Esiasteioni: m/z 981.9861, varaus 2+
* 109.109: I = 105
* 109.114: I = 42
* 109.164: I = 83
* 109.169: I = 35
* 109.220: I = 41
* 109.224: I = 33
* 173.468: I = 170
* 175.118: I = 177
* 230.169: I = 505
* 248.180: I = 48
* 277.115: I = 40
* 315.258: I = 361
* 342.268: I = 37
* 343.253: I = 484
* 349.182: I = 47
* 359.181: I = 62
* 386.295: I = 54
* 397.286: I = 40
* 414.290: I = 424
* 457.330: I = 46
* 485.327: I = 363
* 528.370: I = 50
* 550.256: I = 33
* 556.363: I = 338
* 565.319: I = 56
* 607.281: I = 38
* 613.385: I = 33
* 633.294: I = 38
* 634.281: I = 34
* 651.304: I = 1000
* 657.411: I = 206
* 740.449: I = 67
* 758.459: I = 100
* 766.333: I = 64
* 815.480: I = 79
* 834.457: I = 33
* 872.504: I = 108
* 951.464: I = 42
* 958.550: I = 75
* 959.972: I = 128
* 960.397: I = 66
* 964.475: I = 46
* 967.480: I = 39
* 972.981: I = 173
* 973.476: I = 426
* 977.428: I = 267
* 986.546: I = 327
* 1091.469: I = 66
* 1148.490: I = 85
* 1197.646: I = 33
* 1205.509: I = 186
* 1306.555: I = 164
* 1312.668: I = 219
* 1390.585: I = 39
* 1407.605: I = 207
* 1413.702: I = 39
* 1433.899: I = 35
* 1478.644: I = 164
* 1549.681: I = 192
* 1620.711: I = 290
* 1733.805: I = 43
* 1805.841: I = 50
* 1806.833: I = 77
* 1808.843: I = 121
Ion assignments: 175.118: y1, 349.182: y3, 550.256: y5, 651.304: y6, 766.333: y7, 977.428: y9, 1091.469: y10, 1148.490: y11, 1205.509: y12, 1306.555: y13, 1407.605: y14, 1478.644: y15, 1549.681: y16, 1620.711: y17, 343.253: b1, 414.290: b2, 485.327: b3, 556.363: b4, 657.411: b5, 758.459: b6, 815.480: b7, 872.504: b8, 986.546: b9, 1197.646: b11, 1312.668: b12, 1413.702: b13, 633.294: y6-H2O, 634.281: y6-NH3, 960.397: y9-NH3, 1390.585: y14-NH3, 740.449: b6-H2O, 315.258: a1, 386.295: a2, 457.330: a3, 528.370: a4, 958.550: a9, 972.981: prec-H2O^2+, 973.476: prec-NH3^2+, 230.169: whole tag
Likeliest peptide: [+229.1629]-IAAATTGGNPNDTSNSSR
Confidence: 99%
Chemical formula: C75[13C]4H132N25[15N]O32
Share of listed intensity explained: 84%
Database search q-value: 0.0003
Protein match: 3-hydroxybutyryl-CoA dehydrogenase-like protein (CTHT_0029120, G0S824)
Protein's organism: Chaetomium thermophilum
Observed mass: 1961.958 Da
Residues the ladder does not order: P10-N11, S14-N15

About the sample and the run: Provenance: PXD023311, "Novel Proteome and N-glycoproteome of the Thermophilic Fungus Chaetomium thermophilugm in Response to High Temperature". Sample species: Thermochaetoides thermophila. Sample details: strain: CGMCC 3.17990; material: mycelium; medium: CCM medium; time: 3 days growth; temperature: 30, 50 and 55 °C mixed in one TMT set; fraction: 1. Digest: trypsin. MS/MS on Q Exactive Plus, fragmentation by HCD.